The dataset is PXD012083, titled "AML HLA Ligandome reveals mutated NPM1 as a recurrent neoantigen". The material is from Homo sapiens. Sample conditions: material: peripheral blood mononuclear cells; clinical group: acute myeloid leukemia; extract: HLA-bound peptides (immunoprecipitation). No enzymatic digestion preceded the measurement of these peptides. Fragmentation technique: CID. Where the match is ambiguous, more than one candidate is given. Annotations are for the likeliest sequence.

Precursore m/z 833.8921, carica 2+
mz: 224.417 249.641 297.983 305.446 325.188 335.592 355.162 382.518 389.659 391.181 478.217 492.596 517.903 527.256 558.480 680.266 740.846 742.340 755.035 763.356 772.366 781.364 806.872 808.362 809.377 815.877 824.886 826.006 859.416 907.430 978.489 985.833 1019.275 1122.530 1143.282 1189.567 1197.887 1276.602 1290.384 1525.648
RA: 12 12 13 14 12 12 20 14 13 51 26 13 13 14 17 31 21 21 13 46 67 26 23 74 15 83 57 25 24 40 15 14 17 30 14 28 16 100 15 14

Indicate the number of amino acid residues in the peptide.
The peptide has 18 residues.

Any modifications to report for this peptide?
None to report.

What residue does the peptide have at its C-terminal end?
It is serine (S).

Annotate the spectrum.
391.181: y(4), 478.217: y(5) +S, 680.266: y(7) +SD, 808.362: y(8) +K, 907.430: y(9) +V, 978.489: y(10) +A, 1122.530: y(12) +GS, 740.846: y(16)++, 859.416: b(10), 1189.567: b(13) +KSD, 1276.602: b(14) +S, 781.364: b(17)++ +PST, 355.162: b(4)-H2O, 527.256: b(6)-H2O, 742.340: b(9)-H2O, 772.366: b(17)-H2O++, 824.886: precursor-H2O++

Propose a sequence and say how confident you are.
SVEGATGSAVKSDSPSTS
ID confidence: very strong, 99%
Runners-up: -